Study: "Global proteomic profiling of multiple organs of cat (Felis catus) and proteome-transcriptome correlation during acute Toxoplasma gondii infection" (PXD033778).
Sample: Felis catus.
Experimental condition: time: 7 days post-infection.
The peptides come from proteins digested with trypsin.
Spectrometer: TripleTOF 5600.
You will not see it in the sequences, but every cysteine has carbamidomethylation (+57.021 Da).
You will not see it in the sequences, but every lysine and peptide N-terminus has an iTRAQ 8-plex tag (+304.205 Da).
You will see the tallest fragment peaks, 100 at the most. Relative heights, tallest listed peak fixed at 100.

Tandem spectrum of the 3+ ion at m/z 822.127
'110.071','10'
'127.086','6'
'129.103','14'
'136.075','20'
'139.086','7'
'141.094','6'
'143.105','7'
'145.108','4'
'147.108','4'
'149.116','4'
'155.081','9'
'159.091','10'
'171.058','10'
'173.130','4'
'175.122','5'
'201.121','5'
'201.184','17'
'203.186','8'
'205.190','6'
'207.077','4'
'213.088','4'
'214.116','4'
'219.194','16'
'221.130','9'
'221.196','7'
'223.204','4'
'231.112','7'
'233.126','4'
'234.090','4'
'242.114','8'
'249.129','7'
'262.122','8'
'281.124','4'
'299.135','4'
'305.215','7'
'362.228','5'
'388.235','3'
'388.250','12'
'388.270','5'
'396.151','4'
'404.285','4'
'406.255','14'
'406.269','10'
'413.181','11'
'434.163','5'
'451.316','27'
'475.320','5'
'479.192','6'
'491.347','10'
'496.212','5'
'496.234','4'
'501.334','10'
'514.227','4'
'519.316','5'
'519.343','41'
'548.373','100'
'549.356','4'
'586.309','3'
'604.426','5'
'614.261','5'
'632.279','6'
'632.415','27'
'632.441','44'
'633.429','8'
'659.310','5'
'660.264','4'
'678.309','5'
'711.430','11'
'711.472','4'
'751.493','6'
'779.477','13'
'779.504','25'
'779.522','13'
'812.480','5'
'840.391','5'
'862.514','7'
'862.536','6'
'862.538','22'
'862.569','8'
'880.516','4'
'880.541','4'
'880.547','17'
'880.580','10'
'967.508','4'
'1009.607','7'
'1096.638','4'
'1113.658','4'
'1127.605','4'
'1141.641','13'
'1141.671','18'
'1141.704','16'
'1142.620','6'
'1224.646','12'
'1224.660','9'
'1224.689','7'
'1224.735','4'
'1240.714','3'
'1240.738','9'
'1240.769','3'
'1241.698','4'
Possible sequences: {"TLLFTFNVPGSGNTYPK": 0.99}
Modifications: only the fixed ones
Elemental formula: C101[13C]14H178N26[15N]2O31
Share of listed intensity explained: 42%
Backbone bonds with an ion: 12 of 16
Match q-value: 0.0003
Observed mass: 2463.359 Da
Fragment annotation: 451.316 y1, 548.373 y2, 711.430 y3, 812.480 y4, 1127.605 y8, 1224.646 y9, 406.255 b1, 519.343 b2, 632.441 b3, 779.504 b4, 880.547 b5, 1141.641 b7, 1240.714 b8, 501.334 b2-H2O, 862.536 b5-H2O, 1009.607 b6-H2O, 491.347 a2, 604.426 a3, 1113.658 a7, 242.114 internal PGS, 299.135 internal PGSG, 514.227 internal PGSGNT, 136.075 Imm-Y